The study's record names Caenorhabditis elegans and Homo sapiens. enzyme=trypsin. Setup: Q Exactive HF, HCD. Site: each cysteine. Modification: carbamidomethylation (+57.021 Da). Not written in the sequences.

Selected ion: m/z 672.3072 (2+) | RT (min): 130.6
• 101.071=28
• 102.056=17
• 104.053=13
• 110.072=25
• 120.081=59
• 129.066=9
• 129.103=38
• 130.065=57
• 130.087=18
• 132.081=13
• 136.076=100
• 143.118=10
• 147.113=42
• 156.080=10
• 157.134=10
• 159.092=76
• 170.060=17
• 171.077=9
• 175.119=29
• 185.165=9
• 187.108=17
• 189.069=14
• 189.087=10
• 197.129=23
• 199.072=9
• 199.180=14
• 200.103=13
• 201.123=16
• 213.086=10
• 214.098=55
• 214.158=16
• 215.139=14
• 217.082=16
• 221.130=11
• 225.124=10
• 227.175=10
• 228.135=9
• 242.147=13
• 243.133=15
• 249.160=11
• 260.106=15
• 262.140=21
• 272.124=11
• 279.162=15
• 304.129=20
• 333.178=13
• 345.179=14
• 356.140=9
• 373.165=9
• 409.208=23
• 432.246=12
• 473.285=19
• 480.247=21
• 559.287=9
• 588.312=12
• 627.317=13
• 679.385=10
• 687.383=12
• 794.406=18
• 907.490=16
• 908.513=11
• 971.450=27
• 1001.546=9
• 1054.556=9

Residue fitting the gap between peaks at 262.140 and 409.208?
The gap is 147.068, which matches phenylalanine (F), residue mass 147.068.

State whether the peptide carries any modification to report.
None to report.

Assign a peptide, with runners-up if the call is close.
WWSEQFAFDK (99%)

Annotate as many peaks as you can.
{"159.092": "Imm-W", "120.081": "Imm-F", "147.113": "y1", "129.103": "y1-H2O", "101.071": "Imm-Q", "971.450": "y8", "409.208": "y3", "480.247": "y4", "262.140": "y2", "130.087": "y1-NH3", "102.056": "Imm-E", "627.317": "y5", "373.165": "b2"}